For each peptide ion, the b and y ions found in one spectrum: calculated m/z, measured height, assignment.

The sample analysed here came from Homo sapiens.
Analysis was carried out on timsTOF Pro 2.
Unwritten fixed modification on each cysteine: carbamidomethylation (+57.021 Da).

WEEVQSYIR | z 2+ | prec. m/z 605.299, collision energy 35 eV
894.47 <100%> [y7]
666.36 <95%> [y5]
765.43 <63%> [y6]
451.27 <58%> [y3]
1023.51 <54%> [y8]
445.17 <45%> [b3]
316.13 <43%> [b2]
538.30 <39%> [y4]
544.24 <38%> [b4]

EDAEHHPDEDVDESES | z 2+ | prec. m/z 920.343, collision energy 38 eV
566.19 <100%> [y5]
582.22 <99%> [b5]
1175.42 <78%> [b10]
245.08 <73%> [b2]
322.12 <63%> [y3]
1274.49 <42%> [b11]
445.16 <40%> [b4]
1389.52 <30%> [b12]
1395.53 <28%> [y12]
235.09 <12%> [y2]
719.27 <11%> [b6]
931.35 <11%> [b8]
1060.40 <11%> [b9]
1121.41 <11%> [y10]

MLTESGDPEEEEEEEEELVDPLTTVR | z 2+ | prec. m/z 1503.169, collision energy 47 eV
734.30 <100%> [b7]
801.45 <89%> [y7]
900.51 <82%> [y8]
686.42 <71%> [y6]
1013.60 <38%> [y9]
1476.57 <15%> [b13]

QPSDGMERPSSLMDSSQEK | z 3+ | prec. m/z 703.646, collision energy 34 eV
313.15 <100%> [b3]
491.25 <83%> [y4]
578.28 <82%> [y5]
604.78 <79%> [y11++]
747.35 <78%> [y13++]
682.83 <69%> [y12++]
412.68 <65%> [y7++]
942.41 <65%> [y17++]
276.16 <62%> [y2]
824.35 <61%> [y7]
990.94 <58%> [y18++]
469.22 <57%> [y8++]
693.30 <47%> [y6]
937.43 <45%> [y8]
841.38 <44%> [y15++]
917.39 <43%> [b17++]
1208.55 <40%> [y11]
812.87 <37%> [y14++]
898.89 <37%> [y16++]
1111.49 <36%> [y10]
404.21 <29%> [y3]
1024.46 <25%> [y9]

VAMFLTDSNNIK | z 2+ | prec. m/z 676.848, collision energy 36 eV
791.39 <100%> [y7]
449.22 <24%> [b4]
904.47 <21%> [y8]
488.28 <18%> [y4]
690.34 <18%> [y6]
302.15 <15%> [b3]
1051.54 <14%> [y9]
1253.62 <13%> [y11]
575.31 <13%> [y5]
374.24 <12%> [y3]
1182.58 <11%> [y10]
1093.50 <9%> [b10]
778.38 <5%> [b7]

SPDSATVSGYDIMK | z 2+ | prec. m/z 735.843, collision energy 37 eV
658.30 <100%> [b7]
726.35 <91%> [y6]
1013.50 <80%> [y9]
506.26 <77%> [y4]
559.24 <74%> [b6]
912.45 <66%> [y8]
1084.53 <65%> [y10]
813.38 <63%> [y7]

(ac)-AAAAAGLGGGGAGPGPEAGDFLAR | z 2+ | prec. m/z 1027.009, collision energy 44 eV
568.31 <100%> [b7]
455.22 <90%> [b6]
359.24 <83%> [y3]
398.20 <80%> [b5]
678.36 <62%> [y6]
739.37 <60%> [b10]
749.39 <59%> [y7]
682.35 <59%> [b9]
1186.59 <55%> [y12]
1304.62 <54%> [b17]
1485.71 <54%> [y17]
327.17 <51%> [b4]
506.31 <49%> [y4]
1021.51 <46%> [b14]
1129.56 <37%> [y11]
975.49 <36%> [y9]
1314.64 <34%> [y14]
256.13 <33%> [b3]
621.34 <33%> [y5]
1598.79 <31%> [y18]
1371.67 <26%> [y15]
867.43 <25%> [b12]
625.33 <23%> [b8]
924.45 <20%> [b13]
1428.69 <16%> [y16]
796.39 <6%> [b11]
1032.51 <6%> [y10]

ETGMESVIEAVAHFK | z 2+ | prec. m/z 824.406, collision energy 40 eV
672.38 <100%> [y6]
288.12 <74%> [b3]
801.43 <62%> [y7]
502.28 <55%> [y4]
734.30 <53%> [b7]
1100.61 <48%> [y10]
1229.65 <29%> [y11]
914.51 <14%> [y8]

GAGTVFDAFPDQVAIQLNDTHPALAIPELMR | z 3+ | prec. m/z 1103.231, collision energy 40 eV
1295.18 <100%> [y23++]
719.34 <99%> [b8]
1461.74 <78%> [y26++]
963.46 <74%> [b10]
533.27 <64%> [b6]
758.42 <64%> [y6]
648.30 <63%> [b7]
1110.63 <63%> [y10]
1115.60 <56%> [y20++]
1330.70 <56%> [y24++]
1388.21 <49%> [y25++]
866.40 <48%> [b9]
1221.64 <38%> [y22++]
1206.54 <35%> [b12]